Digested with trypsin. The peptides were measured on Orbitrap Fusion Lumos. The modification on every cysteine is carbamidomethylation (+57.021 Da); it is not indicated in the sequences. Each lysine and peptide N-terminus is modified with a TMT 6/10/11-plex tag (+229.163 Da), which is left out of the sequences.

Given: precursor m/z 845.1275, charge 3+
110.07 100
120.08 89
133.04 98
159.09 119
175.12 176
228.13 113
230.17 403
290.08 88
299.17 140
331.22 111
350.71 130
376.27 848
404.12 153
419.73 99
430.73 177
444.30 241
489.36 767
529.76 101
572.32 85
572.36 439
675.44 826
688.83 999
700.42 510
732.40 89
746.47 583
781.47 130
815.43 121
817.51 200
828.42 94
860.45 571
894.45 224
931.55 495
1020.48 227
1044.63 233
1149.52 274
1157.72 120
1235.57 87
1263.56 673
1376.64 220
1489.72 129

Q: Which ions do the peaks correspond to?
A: 376.27 (y(1) +K); 489.36 (y(2) +L); 675.44 (y(3) +W); 746.47 (y(4) +A); 817.51 (y(5) +A); 931.55 (y(6) +N); 1044.63 (y(7) +L); 1157.72 (y(8) +L); 331.22 (b(1) +T); 444.30 (b(2) +I); 572.36 (b(3) +Q); 700.42 (b(4) +Q); 860.45 (b(5) +C); 1020.48 (b(6) +C); 1149.52 (b(7) +E); 1263.56 (b(8) +N); 1376.64 (b(9) +I); 1489.72 (b(10) +L); 1235.57 (a(8)); 228.13 (internal NI); 290.08 (internal CE); 299.17 (internal LNA); 404.12 (internal CEN); 133.04 (C(cam) immonium); 159.09 (W immonium); 230.17 (whole tag)

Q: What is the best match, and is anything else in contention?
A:
1) TIQQCCENILLNAAWLK (very high)